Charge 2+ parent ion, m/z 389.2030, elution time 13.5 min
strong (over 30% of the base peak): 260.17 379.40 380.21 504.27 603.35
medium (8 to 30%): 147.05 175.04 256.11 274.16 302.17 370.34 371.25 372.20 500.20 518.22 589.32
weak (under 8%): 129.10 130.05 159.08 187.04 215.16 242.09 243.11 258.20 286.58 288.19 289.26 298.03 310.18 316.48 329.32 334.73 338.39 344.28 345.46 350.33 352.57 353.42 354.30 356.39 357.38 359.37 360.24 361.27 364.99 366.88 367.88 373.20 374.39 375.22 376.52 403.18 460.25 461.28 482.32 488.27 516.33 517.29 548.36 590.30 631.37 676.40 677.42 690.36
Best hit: SSLDLDK
ID confidence: 70%
Runners-up: SSLDDLK 30%
The peaks leave doubt about the order of one residue pair.
Assigned peaks for the leading candidate: 129.10 y1-H2O, 147.05 a2 or y1, 175.04 b2, 260.17 a3, 288.19 b3, 302.17 y5++, 380.21 prec-H2O++, 403.18 b4, 516.33 b5, 603.35 y5, 631.37 b6, 690.36 y6

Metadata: Sample source (organism): Homo sapiens. Cleavage enzyme: trypsin. The fragment scans are low resolution (about ±0.5 m/z).